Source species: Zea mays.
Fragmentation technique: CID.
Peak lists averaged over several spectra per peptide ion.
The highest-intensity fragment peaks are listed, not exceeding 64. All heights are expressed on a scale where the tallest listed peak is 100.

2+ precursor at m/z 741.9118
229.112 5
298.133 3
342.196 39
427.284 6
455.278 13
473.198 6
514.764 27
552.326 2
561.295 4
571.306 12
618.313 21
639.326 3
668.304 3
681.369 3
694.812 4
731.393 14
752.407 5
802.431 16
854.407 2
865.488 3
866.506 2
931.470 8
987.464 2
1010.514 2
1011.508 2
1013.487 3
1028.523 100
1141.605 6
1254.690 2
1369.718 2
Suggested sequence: IDILPEALGGTIDR - near certain
PTMs: none; Formula: C65H111N17O22; Matched intensity: 92%; Cleavages seen: 9 of 13
Peak annotations:
229.112 5 b2
298.133 3 int PEA
342.196 39 b3
427.284 6 a4
455.278 13 b4
473.198 6 ?
514.764 27 y10++
552.326 2 b5
561.295 4 y5
571.306 12 y11++
618.313 21 y6
639.326 3 ?
668.304 3 ?
681.369 3 b6
694.812 4 ?
731.393 14 y7
752.407 5 b7
802.431 16 y8
854.407 2 ?
865.488 3 b8
866.506 2 ?
931.470 8 y9
987.464 2 ?
1010.514 2 y10-H2O
1011.508 2 y10-NH3
1013.487 3 ?
1028.523 100 y10
1141.605 6 y11
1254.690 2 y12
1369.718 2 y13